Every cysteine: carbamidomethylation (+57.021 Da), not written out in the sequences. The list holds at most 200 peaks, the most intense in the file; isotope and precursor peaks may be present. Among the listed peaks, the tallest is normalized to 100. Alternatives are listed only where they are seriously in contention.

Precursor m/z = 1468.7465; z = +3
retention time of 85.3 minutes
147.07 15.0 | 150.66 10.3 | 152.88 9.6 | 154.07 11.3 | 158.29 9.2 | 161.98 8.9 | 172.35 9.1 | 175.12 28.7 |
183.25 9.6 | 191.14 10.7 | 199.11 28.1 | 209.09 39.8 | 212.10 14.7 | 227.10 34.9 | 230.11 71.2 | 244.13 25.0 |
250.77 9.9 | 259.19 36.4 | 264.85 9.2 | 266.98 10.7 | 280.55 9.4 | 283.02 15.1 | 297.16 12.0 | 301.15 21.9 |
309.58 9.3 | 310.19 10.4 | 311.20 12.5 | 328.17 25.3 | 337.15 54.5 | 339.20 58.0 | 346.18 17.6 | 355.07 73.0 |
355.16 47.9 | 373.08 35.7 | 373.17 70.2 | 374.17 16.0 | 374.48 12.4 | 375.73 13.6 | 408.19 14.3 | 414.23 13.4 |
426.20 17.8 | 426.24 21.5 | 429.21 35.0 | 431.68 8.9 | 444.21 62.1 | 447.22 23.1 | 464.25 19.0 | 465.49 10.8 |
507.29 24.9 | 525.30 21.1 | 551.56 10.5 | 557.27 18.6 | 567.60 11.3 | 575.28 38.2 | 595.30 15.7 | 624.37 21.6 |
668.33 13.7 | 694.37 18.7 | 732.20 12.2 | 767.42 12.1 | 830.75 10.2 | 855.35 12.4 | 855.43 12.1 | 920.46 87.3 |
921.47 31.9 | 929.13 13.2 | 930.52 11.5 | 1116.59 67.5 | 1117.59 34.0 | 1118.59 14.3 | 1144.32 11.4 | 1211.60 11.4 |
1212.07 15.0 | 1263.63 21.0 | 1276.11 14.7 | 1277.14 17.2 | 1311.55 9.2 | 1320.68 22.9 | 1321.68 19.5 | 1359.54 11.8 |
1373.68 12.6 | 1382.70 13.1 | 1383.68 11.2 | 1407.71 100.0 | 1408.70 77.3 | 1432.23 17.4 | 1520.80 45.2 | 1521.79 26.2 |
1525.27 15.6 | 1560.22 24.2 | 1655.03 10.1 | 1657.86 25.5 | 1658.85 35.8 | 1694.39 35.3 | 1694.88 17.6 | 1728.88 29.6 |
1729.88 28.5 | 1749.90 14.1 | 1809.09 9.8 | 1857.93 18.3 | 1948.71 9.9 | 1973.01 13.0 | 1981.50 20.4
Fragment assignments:
mz,ion
175.12,y1
595.30,y4
694.37,y5
920.46,y7
1116.59,y9
1263.63,y10
1320.68,y11
1407.71,y12
1520.80,y13
1657.86,y14
1728.88,y15
1857.93,y16
1211.60,y22 2+
1276.11,y23 2+
373.17,b3
444.21,b4
1373.68,y25-NH3 2+
227.10,b2-H2O
355.16,b3-H2O
426.20,b4-H2O
297.16,int QAP
301.15,int TQA
328.17,int PTF-H2O
339.20,int QPL
346.18,int PTF
414.23,int QSVV
426.24,int PLQS
447.22,int PTFT
525.30,int PLQSV
575.28,int PTFTQ
624.37,int PLQSVV
374.17,b3 isotope
921.47,y7 isotope
1117.59,y9 isotope
1118.59,y9 2nd isotope
1321.68,y11 isotope
1408.70,y12 isotope
1521.79,y13 isotope
1658.85,y14 isotope
1729.88,y15 isotope
Candidate: [Acetyl]-TTQAPTFTQPLQSVVVLEGSTATFEAHISGFPVPEVSWFR
Probability: 90%
Alternatives: none in contention
Mods: acetylation on the N-terminus
Elemental formula: C203H303N49O61
Theoretical neutral mass: 4403.2114 Da
Intensity explained: 54%
Cleavages seen: 16 of 39
Source protein: Titin (TTN, Q8WZ42)
Position in protein: 2-41
Precursor neutral mass: 4403.218 Da
Stretches of unproven order: T1-Q3, P5-L17, G19-F24, P32-V33, P34-E35, S37-F39

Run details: The specimen is from Homo sapiens. The peptides come from proteins digested with trypsin. Frag. method: HCD.